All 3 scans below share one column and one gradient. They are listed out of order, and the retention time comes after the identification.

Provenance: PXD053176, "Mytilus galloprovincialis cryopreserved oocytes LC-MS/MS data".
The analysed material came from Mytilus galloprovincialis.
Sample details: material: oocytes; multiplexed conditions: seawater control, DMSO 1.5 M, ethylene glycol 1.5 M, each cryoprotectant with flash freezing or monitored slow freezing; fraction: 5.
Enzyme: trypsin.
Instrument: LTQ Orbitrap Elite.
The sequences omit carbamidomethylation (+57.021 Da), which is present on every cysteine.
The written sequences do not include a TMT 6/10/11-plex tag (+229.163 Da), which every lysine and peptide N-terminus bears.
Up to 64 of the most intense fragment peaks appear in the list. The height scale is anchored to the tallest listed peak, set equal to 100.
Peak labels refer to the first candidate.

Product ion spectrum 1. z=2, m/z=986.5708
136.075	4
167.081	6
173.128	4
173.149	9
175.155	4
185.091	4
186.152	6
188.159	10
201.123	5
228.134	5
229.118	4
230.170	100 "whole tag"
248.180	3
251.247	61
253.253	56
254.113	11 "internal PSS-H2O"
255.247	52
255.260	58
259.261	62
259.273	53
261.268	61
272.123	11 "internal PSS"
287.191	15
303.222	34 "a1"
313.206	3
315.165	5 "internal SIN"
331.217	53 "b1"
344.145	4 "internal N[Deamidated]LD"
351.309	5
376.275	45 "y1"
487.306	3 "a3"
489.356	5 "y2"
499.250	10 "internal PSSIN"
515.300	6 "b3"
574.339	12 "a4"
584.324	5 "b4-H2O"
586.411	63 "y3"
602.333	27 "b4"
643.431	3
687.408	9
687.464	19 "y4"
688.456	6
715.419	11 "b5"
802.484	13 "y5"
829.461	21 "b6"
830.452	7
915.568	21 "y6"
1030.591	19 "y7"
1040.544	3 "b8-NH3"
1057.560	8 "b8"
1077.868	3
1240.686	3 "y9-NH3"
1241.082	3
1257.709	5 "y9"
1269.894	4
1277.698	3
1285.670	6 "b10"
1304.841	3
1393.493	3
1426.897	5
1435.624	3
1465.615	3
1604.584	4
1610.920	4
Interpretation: TPSSININ[Deamidated]LDTPIK, 99%
Recorded at 137.5 min

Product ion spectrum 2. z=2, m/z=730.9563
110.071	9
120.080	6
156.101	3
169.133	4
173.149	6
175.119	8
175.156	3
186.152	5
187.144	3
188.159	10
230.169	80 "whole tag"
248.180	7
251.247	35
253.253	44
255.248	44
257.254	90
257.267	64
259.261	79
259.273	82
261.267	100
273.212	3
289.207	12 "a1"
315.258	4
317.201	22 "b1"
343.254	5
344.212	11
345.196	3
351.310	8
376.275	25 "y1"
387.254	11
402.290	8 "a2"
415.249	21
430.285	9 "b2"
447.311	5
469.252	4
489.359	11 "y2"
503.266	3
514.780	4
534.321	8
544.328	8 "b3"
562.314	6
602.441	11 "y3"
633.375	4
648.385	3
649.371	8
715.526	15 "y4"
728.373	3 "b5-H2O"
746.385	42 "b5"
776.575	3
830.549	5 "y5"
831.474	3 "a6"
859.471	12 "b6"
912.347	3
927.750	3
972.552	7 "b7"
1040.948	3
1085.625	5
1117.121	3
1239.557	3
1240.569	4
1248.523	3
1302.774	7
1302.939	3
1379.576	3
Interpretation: SINSN[Deamidated]ILLK, 99%
Recorded at 125.5 min

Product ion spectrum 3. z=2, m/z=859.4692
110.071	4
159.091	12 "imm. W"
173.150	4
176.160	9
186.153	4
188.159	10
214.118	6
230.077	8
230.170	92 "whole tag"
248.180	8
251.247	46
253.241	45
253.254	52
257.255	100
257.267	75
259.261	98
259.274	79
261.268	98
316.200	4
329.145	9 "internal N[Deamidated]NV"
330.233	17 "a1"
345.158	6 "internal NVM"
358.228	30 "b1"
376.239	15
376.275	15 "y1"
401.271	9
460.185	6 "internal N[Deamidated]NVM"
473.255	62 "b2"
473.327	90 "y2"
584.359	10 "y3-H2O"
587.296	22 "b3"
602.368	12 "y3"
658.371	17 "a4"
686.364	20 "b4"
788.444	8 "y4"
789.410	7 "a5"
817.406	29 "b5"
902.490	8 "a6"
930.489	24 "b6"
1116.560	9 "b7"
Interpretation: QN[Deamidated]NVMLWEPK, 98%
Recorded at 135.4 min